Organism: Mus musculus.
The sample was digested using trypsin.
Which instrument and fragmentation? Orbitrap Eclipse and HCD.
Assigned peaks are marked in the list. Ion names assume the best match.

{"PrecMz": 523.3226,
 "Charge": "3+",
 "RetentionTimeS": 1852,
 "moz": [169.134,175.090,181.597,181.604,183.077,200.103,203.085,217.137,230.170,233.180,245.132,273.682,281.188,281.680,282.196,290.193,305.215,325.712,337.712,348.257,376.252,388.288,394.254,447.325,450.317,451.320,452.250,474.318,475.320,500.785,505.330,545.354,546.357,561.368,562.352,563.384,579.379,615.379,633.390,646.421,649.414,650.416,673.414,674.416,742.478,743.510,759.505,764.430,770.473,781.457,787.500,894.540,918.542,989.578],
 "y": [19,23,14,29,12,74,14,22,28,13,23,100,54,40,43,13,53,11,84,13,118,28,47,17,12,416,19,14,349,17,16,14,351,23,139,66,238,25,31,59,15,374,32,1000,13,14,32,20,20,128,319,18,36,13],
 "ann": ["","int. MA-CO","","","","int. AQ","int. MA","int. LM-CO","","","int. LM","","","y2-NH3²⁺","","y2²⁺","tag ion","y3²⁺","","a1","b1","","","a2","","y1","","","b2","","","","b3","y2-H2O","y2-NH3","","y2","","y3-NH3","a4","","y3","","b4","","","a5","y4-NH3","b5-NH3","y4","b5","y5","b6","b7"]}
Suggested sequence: [+304.2071]-AVAQLMAQK[+304.2071] (confident)
Elemental formula: C57[13C]14H124N14[15N]4O18S
Monoisotopic mass: 1566.9413 Da
Mass error: +3.0 ppm
Share of listed intensity explained: 85%
Protein match: 3-oxoacyl-[acyl-carrier-protein] reductase (Cbr4, Q91VT4)
Position in protein: 17-25